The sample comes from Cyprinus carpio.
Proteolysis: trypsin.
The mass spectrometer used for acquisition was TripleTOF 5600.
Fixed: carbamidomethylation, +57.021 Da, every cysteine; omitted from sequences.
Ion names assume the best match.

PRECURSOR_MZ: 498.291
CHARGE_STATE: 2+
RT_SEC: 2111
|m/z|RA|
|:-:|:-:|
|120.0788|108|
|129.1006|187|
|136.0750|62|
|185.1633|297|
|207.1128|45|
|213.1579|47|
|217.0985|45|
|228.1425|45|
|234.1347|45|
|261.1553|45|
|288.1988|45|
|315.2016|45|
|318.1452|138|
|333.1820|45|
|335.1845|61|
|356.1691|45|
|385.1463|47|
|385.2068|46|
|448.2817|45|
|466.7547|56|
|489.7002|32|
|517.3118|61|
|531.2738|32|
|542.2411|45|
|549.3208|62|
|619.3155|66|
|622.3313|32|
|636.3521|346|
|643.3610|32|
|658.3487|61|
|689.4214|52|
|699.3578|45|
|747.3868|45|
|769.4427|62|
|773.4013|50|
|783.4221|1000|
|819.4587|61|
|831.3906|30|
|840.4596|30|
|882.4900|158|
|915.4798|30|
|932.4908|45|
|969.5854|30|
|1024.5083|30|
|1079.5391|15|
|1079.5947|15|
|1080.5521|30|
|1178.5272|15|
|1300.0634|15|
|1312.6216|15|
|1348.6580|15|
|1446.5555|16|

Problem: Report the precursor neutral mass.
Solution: 994.567 Da = 2 × (m/z − 1.00728).

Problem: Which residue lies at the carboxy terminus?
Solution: Lysine (K)

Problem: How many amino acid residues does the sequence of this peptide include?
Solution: Residues: 9.

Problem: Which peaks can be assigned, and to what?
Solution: y5 549.3208 | y6 636.3521 | y7 783.4221 | y8 882.4900 | b2 213.1579 | y1-H2O 129.1006 | a2 185.1633 | imm(F) 120.0788

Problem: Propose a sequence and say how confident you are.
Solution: LVFSTITSK
Posterior probability: 99%
Other possibilities: -

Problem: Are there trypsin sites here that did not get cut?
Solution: No site was missed.